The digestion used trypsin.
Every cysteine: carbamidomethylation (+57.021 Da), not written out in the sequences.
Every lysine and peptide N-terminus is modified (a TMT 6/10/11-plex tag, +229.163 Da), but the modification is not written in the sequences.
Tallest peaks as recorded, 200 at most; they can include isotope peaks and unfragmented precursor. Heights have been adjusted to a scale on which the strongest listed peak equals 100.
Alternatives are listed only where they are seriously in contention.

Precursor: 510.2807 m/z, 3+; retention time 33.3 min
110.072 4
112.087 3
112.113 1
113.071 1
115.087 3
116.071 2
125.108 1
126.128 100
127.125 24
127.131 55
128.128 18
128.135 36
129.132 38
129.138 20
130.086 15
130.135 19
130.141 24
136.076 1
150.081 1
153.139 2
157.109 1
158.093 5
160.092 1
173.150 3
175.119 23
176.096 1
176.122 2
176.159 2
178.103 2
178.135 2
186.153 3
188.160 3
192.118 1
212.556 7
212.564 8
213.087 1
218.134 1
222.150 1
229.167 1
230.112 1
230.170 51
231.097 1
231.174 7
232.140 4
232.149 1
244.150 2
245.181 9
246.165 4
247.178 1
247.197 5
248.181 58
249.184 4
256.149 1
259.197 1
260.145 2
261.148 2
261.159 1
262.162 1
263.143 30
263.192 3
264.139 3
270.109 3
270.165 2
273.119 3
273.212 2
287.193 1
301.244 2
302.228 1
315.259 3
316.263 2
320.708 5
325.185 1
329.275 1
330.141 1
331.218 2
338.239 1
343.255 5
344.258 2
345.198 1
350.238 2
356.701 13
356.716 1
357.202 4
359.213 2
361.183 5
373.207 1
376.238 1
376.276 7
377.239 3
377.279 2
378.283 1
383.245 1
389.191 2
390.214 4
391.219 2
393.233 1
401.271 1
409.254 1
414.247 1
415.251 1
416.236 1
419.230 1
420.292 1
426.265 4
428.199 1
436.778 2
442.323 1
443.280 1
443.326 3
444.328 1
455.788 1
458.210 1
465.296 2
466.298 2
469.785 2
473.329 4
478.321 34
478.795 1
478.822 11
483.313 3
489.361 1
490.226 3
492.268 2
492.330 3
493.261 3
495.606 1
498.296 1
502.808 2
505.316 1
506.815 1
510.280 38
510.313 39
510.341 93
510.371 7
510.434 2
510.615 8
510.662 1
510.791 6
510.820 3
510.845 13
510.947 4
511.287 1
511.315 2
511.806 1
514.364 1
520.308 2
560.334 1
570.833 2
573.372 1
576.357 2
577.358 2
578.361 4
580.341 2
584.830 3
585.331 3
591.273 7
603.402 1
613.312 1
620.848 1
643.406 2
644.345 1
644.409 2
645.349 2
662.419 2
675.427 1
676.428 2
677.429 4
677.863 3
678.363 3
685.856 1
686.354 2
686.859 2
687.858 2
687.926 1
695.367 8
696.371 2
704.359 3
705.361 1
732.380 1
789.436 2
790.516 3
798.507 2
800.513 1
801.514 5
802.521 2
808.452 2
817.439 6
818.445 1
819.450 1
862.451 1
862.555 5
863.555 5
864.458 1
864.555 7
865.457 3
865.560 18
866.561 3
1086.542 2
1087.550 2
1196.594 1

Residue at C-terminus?
Arginine, symbol R.

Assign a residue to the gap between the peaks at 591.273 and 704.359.
The separation is 113.086, consistent with leucine or isoleucine (L/I) at residue mass 113.084.

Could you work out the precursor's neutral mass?
Computed: 1527.820 Da. Method: (m/z − 1.00728) × 3.

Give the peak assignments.
mz,ion
175.119,y1
361.183,y3
490.226,y4
591.273,y5
704.359,y6
817.439,y7
1086.542,y10
287.193,b1
222.150,b2 2+
356.701,b5 2+
469.785,b7 2+
520.308,b8 2+
584.830,b9 2+
677.863,b11 2+
157.109,y1-H2O
158.093,y1-NH3
273.119,y2-NH3
613.312,y11-NH3 2+
426.265,b2-NH3
262.162,b3-NH3 2+
580.341,b4-NH3
695.367,b5-NH3
808.452,b6-NH3
259.197,a1
510.280,precursor 3+
112.087,imm(R-NH3)
230.170,whole tag
126.128,reporter ion
127.125,reporter ion
127.131,reporter ion
128.128,reporter ion
128.135,reporter ion
129.132,reporter ion
129.138,reporter ion
130.135,reporter ion
130.141,reporter ion
176.122,y1 M+1
231.174,whole tag M+1
357.202,b5 2+ M+1
585.331,b9 2+ M+1
678.363,b11 2+ M+1
696.371,b5-NH3 M+1
705.361,y6 M+1
818.445,y7 M+1
819.450,y7 M+2
1087.550,y10 M+1

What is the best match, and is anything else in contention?
1) GRPGDLLTEADR 0.99